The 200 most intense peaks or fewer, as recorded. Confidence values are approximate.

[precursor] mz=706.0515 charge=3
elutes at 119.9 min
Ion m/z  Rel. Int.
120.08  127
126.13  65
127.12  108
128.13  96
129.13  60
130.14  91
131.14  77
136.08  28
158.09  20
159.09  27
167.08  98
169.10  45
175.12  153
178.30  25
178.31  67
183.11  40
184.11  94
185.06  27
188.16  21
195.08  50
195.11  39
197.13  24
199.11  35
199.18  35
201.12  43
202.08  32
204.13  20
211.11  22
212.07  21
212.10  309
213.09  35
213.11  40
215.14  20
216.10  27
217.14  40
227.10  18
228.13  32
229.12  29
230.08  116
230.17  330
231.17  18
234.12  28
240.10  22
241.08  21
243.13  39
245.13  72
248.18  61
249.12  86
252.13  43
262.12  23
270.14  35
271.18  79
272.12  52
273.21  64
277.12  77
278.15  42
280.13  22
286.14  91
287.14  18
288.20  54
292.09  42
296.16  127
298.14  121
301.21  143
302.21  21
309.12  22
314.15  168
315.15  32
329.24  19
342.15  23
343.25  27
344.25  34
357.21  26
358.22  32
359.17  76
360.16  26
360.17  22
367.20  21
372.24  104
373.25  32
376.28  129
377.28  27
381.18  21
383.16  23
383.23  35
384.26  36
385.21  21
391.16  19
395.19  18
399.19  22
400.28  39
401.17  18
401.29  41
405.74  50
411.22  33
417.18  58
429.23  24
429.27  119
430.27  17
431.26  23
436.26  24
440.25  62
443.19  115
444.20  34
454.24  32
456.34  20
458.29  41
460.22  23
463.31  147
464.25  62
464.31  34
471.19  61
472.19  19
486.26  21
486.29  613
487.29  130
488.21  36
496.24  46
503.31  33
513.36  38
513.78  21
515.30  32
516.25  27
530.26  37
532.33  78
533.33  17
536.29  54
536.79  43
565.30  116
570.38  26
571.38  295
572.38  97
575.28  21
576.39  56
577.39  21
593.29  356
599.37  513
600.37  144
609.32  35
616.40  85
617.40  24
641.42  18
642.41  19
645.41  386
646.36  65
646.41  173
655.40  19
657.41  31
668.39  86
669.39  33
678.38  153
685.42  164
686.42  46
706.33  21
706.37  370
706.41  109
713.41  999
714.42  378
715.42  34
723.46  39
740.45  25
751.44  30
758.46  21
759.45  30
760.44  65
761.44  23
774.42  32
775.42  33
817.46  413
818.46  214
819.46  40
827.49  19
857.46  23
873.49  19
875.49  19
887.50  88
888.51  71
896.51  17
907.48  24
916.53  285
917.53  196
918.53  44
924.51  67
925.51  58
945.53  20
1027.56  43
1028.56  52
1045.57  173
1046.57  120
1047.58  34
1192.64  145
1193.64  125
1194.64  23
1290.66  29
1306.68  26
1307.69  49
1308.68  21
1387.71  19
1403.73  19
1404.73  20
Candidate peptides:
1. [+229.1629]-AAGGLNPNFEVGDIMLIR [very high]
Matched intensity: 64%; Bonds covered: 17 of 17; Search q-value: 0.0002; Specificity: one end was not made by the enzyme
Annotation:
713.41,b6
486.29,b4
599.37,b5
817.46,y7
645.41,y5
714.42,b6 isotope
230.17,tag ion
212.10,internal-NP
571.38,a5
916.53,y8
818.46,y7 isotope
917.53,y8 isotope
1045.57,y9
646.41,y5 isotope
685.42,a6
175.12,y1
1192.64,y10
600.37,b5 isotope
301.21,b1
487.29,b4 isotope
120.08,immonium F
1193.64,y10 isotope
1046.57,y9 isotope
429.27,b3
127.12,reporter ion
372.24,b2
572.38,a5 isotope
128.13,reporter ion
184.11,internal-NP-CO
286.14,internal-EVG
130.14,reporter ion
249.12,internal-FE-CO
271.18,y2-NH3
532.33,y4
277.12,internal-FE
131.14,reporter ion
359.17,internal-PNF
245.13,internal-IM
924.51,b8
126.13,reporter ion
760.44,y6
273.21,a1
129.13,reporter ion
925.51,b8 isotope
417.18,internal-GDIM
288.20,y2
1028.56,y9-H2O isotope
272.12,internal-VGD
686.42,a6 isotope
918.53,y8 2nd isotope
201.12,internal-EV-CO
1027.56,y9-H2O
401.29,y3
458.29,a4
819.46,y7 2nd isotope
213.11,internal-NP isotope
217.14,internal-IM-CO
384.26,y3-NH3
488.21,internal-PNFE
1047.58,y9 2nd isotope
344.25,a2
715.42,b6 2nd isotope
515.30,y4-NH3
228.13,internal-LN
373.25,b2 isotope
358.22,internal-IML
229.12,internal-EV
234.12,internal-NF-CO
1306.68,y11
360.16,internal-DIM
907.48,b8-NH3
761.44,y6 isotope
1194.64,y10 2nd isotope
262.12,internal-NF
211.11,internal-EV-H2O
360.17,internal-PNF isotope
385.21,internal-VGDI
302.21,b1 isotope
158.09,y1-NH3
1404.73,y12 isotope
1403.73,y12
391.16,internal-NFE
287.14,internal-EVG isotope
401.17,internal-EVGD
231.17,tag ion isotope
533.33,y4 isotope
896.51,a8
430.27,b3 isotope

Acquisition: Source organism: Mus musculus. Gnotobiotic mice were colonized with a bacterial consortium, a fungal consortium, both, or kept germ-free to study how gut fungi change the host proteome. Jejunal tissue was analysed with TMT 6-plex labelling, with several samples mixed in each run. Conditions of this sample: material: jejunal tissue. Digestion protease: trypsin. Spectra from Orbitrap Fusion Lumos, fragmentation method HCD.